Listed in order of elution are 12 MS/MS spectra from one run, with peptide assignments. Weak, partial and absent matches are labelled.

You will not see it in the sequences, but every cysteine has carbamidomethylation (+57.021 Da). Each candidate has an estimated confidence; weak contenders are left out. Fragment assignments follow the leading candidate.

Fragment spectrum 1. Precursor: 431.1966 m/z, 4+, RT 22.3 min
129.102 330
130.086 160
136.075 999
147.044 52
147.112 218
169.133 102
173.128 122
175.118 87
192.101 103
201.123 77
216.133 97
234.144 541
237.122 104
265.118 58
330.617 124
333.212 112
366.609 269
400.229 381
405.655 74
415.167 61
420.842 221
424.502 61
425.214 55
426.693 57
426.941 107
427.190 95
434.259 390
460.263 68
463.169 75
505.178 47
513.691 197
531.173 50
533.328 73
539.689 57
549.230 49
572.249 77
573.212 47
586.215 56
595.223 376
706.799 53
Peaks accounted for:
147.112 → y1 +K
234.144 → y2 +S
333.212 → y3 +V
434.259 → y4 +T
533.328 → y5 +V
460.263 → y9(2+)
265.118 → b2 +YT
595.223 → b11(2+)
129.102 → y1-H2O
130.086 → y1-NH3
216.133 → y2-H2O
237.122 → a2
426.693 → p-H2O(4+)
426.941 → p-NH3(4+)
173.128 → int. VT-CO
201.123 → int. VT
136.075 → imm(Y)
427.190 → p-NH3(4+) M+1
Top hit: YTDQADASGNKVTVSK and a potassium ion in place of a proton (+37.956 Da), position not fixed by the fragments
Estimated confidence: tentative

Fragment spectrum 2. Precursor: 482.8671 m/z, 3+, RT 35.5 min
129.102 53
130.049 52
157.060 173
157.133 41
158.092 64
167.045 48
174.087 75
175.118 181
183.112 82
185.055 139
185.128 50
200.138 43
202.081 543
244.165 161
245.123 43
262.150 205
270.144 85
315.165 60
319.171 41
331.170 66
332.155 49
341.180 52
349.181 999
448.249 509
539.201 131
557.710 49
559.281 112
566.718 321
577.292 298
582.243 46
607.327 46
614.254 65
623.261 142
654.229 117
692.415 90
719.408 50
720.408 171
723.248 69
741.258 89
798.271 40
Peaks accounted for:
175.118 → y1 +R
262.150 → y2 +S
349.181 → y3 +S
448.249 → y4 +V
577.292 → y5 +E
566.718 → y10(2+)
623.261 → y11(2+) +L
202.081 → b2 +SN
315.165 → b3 +L
539.201 → b5 +AE(al)
654.229 → b6 +D
741.258 → b7 +S
158.092 → y1-NH3
245.123 → y2-NH3
331.170 → y3-H2O
332.155 → y3-NH3
559.281 → y5-H2O
557.710 → y10-H2O(2+)
614.254 → y11-H2O(2+)
185.055 → b2-NH3
723.248 → b7-H2O
174.087 → a2
157.133 → int. LA-CO
185.128 → int. LA
Top hit: SNLAEDSEEVSSR with an aluminium ion in place of three protons (+23.958 Da) (unlocalised)
Estimated confidence: fairly confident

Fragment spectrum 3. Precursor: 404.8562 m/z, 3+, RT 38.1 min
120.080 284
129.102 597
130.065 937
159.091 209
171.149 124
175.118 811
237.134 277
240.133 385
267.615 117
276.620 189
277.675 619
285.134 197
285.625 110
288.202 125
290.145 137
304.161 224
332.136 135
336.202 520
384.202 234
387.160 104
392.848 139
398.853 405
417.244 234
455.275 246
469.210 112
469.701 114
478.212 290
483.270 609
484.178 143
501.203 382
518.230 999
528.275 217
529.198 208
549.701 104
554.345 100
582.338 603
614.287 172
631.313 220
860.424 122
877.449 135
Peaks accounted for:
175.118 → y1 +R
304.161 → y2 +E
417.244 → y3 +L
285.625 → y4(2+) +E(al)
478.212 → y7(2+) +WAQ
276.620 → y4-H2O(2+)
469.210 → y7-H2O(2+)
469.701 → y7-NH3(2+)
240.133 → b2-H2O
398.853 → p-H2O(3+)
159.091 → imm(W)
Top hit: EKWAQELER with an aluminium ion in place of three protons (+23.958 Da); the site is not settled
Estimated confidence: fairly confident

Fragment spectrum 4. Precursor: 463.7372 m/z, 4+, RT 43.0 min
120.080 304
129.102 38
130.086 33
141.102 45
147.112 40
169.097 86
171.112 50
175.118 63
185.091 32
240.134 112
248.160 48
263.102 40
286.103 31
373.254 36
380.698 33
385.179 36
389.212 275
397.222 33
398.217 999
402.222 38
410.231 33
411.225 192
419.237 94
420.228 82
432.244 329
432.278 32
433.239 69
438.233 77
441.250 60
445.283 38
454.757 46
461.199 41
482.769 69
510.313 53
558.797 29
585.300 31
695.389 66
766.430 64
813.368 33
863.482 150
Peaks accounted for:
175.118 → y1 +R
373.254 → y3 +VV
510.313 → y4 +H
695.389 → y6 +NA
766.430 → y7 +A
863.482 → y8 +P
432.244 → y8(2+)
482.769 → y9(2+) +T
169.097 → b2 +PA
240.134 → b3 +A
438.233 → b5 +PT
585.300 → b6 +F
141.102 → a2
461.199 → int. PTFD
120.080 → imm(F)
Top hit: PAAPTFDSTTPANAHVVR
Estimated confidence: confident

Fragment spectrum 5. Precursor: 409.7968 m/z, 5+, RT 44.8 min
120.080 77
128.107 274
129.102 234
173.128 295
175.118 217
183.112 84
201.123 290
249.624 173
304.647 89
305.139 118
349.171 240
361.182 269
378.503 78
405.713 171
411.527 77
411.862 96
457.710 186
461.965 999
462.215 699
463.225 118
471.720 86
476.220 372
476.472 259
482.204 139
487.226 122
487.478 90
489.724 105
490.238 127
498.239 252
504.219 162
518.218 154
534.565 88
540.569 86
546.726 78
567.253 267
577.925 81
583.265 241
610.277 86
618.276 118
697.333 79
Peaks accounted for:
175.118 → y1 +R
361.182 → y3 +GE
498.239 → y4 +H
249.624 → y4(2+)
697.333 → y6 +AQ
349.171 → y6(2+)
405.713 → y7(2+) +L
482.204 → y8(2+) +D(ca)
567.253 → y10(2+) +GL
378.503 → y10(3+)
411.527 → y11(3+) +V
540.569 → y14(3+) +EEE
583.265 → y15(3+) +K
201.123 → b2 +VT
618.276 → b11(2+)
304.647 → y5-H2O(2+)
305.139 → y5-NH3(2+)
183.112 → b2-H2O
173.128 → a2
411.862 → y11(3+) M+1
Top hit: VTPKEEEVGLDLAQHGER with a calcium ion in place of two protons (+37.947 Da) (unlocalised)
Estimated confidence: fairly confident

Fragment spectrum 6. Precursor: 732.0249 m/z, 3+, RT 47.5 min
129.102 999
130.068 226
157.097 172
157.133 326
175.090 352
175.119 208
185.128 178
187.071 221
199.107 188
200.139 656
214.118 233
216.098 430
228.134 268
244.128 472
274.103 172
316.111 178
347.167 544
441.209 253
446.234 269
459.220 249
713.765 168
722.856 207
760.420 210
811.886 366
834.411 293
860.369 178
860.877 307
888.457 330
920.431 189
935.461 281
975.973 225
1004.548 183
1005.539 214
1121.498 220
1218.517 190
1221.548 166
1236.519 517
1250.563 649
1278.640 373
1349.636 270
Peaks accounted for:
834.411 → y8
935.461 → y9 +T
1250.563 → y12 +GEE
1349.636 → y13 +V
811.886 → y16(2+) +TTA
975.973 → y19(2+) +NTL
244.128 → b3 +SGV
459.220 → b5 +NT
129.102 → y1-H2O
441.209 → b5-H2O
228.134 → int. AVG
316.111 → int. GEE
Top hit: SGVNTLTTAVGEETGTNT(-h2o)GKM(ox)K
Estimated confidence: doubtful
Alternatives: SGVNTLTTAVGEETGT(-h2o)NTGKM(ox)K (doubtful)
Too few site-determining ions to place the modification firmly.

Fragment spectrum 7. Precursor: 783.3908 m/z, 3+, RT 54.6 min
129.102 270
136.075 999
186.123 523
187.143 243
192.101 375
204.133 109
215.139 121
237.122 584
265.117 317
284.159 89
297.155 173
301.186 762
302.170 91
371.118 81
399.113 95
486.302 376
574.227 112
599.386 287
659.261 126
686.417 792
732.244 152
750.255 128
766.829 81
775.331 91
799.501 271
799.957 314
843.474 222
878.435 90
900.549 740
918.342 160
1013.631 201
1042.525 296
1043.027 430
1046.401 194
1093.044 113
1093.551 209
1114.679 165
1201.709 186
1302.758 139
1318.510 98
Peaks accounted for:
204.133 → y2 +GK
301.186 → y3 +P
486.302 → y5 +GK
599.386 → y6 +I
686.417 → y7 +S
799.501 → y8 +I
900.549 → y9 +T
1013.631 → y10 +I
1114.679 → y11 +T
1201.709 → y12 +S
1302.758 → y13 +T
799.957 → y16(2+) +PAQ
843.474 → y17(2+) +S
1042.525 → y21(2+)
1093.044 → y22(2+) +T
265.117 → b2 +YT
750.255 → b7
918.342 → b9 +PA
1046.401 → b10 +Q
129.102 → y1-H2O
186.123 → y2-H2O
284.159 → y3-NH3
732.244 → b7-H2O
1318.510 → b13-NH3
237.122 → a2
187.143 → int. TI-CO
215.139 → int. TI
297.155 → int. PAQ
302.170 → int. STI
371.118 → int. TDN(-nh3)G
399.113 → int. DN(-nh3)GE
136.075 → imm(Y)
1043.027 → y21(2+) M+1
1093.551 → y22(2+) M+1
Top hit: YTDN(-nh3)GESPAQTSTITISIGKPGK
Estimated confidence: leaning

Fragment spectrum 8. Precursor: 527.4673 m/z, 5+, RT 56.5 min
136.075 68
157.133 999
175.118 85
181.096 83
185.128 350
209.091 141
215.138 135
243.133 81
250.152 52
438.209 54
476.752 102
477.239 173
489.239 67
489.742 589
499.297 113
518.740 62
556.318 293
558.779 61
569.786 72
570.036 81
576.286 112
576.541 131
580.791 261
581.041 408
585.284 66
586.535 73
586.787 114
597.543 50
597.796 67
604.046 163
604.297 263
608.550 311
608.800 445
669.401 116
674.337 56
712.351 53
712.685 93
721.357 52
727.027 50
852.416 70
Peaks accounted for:
175.118 → y1 +R
499.297 → y5
250.152 → y5(2+)
556.318 → y6 +G
669.401 → y7 +I
185.128 → b2 +AL
585.284 → y11-NH3(2+)
157.133 → a2
136.075 → imm(Y)
Top hit: ALEPGTYHVHTQLNIEHIGPGLGR and an aluminium ion in place of three protons (+23.958 Da), position not fixed by the fragments
Estimated confidence: tentative

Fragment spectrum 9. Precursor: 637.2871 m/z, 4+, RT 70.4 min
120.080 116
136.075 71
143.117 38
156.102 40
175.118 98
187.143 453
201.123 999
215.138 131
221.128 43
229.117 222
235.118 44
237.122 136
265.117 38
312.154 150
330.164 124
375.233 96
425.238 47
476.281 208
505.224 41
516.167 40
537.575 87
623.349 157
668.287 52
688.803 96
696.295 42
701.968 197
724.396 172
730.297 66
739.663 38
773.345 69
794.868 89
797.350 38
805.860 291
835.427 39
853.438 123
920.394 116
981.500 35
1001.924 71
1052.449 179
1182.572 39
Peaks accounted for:
175.118 → y1 +R
375.233 → y3 +SI
476.281 → y4 +T
623.349 → y5 +F
724.396 → y6 +T
853.438 → y7 +E
981.500 → y9 +GA
1182.572 → y11 +SN
688.803 → y13(2+) +GD(na)
505.224 → y14(3+) +H
805.860 → y15(2+) +P
537.575 → y15(3+)
920.394 → y17(2+) +ND
1001.924 → y18(2+) +Y
668.287 → y18(3+)
1052.449 → y19(2+) +T
701.968 → y19(3+)
739.663 → y20(3+) +I
773.345 → y21(3+) +T
229.117 → b2 +DI
330.164 → b3 +T
835.427 → y7-H2O
797.350 → y15-NH3(2+)
312.154 → b3-H2O
425.238 → b4-H2O
201.123 → a2
187.143 → int. IT-CO
215.138 → int. IT
235.118 → int. PH
237.122 → int. TY-CO
265.117 → int. TY
120.080 → imm(F)
136.075 → imm(Y)
Top hit: DITITYNDPHGDSNGAETFTSIR plus a sodium ion in place of a proton (+21.982 Da), site not determined
Estimated confidence: fairly confident

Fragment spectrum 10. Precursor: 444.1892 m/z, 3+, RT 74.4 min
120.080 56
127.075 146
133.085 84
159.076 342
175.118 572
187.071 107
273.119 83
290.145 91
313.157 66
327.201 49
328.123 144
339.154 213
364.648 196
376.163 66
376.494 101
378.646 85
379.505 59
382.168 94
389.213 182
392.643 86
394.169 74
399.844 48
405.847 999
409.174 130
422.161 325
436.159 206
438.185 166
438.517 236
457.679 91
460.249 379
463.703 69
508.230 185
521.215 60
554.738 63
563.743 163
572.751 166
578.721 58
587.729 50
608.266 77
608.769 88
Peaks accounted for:
175.118 → y1 +R
290.145 → y2 +D
389.213 → y3 +V
460.249 → y4 +A
508.230 → y9(2+)
339.154 → y9(3+)
572.751 → y10(2+) +E
382.168 → y10(3+)
608.266 → y11(2+) +A
405.847 → y11(3+)
187.071 → b2 +DA
273.119 → y2-NH3
463.703 → y8-H2O(2+)
563.743 → y10-H2O(2+)
159.076 → a2
438.185 → p-H2O(3+)
438.517 → p-NH3(3+)
120.080 → imm(F)
608.769 → y11(2+) M+1
Top hit: DAEAFLGEAVDR plus a calcium ion in place of two protons (+37.947 Da), site not determined
Estimated confidence: fairly confident

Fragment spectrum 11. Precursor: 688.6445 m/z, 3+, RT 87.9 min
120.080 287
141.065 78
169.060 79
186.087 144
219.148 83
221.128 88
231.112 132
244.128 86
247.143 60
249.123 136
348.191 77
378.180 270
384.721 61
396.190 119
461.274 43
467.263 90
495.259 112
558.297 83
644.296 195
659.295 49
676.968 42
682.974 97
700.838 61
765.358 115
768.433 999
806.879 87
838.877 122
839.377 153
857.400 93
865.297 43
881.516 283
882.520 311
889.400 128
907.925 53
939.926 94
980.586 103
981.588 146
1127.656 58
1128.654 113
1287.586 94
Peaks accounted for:
244.128 → y2 +PQ
865.297 → y7
1287.586 → y11
186.087 → b2 +AN
169.060 → b2-NH3
682.974 → p-NH3(3+)
Top hit: ANTTM(ox)EIPVLLEENPNPQ plus a calcium ion in place of two protons (+37.947 Da), site not determined
Estimated confidence: tentative

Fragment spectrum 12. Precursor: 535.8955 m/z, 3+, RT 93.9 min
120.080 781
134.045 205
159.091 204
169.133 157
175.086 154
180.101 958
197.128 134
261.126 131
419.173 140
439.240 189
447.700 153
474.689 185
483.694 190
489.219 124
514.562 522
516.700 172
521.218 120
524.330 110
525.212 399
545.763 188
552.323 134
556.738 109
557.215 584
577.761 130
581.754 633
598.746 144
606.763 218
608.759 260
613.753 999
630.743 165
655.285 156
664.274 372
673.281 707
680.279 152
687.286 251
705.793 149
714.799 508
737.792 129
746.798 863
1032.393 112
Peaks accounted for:
134.045 → y1 +D
1032.393 → y9
261.126 → b2 +IM(ox)
197.128 → b2-CH4SO
514.562 → p-CH4SO(3+)
120.080 → imm(F)
Top hit: IM(ox)EAISNIANDFVD plus a calcium ion in place of two protons (+37.947 Da), site not determined
Estimated confidence: tentative

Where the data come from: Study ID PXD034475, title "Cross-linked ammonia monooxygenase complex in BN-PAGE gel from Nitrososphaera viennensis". Organism of origin: Nitrososphaera viennensis EN76. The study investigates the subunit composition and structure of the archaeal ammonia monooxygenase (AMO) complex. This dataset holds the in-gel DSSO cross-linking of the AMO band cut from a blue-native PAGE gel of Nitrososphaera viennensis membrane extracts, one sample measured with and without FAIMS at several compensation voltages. Sample conditions: strain: EN76; material: membrane protein complex (ammonia monooxygenase band); treatment: DSSO cross-linking; medium: freshwater medium with ammonium chloride and pyruvate, continuous culture; extract: DDM membrane extract, BN-PAGE band 7. Protease: trypsin. Instrument and fragmentation method: Q Exactive HF, HCD.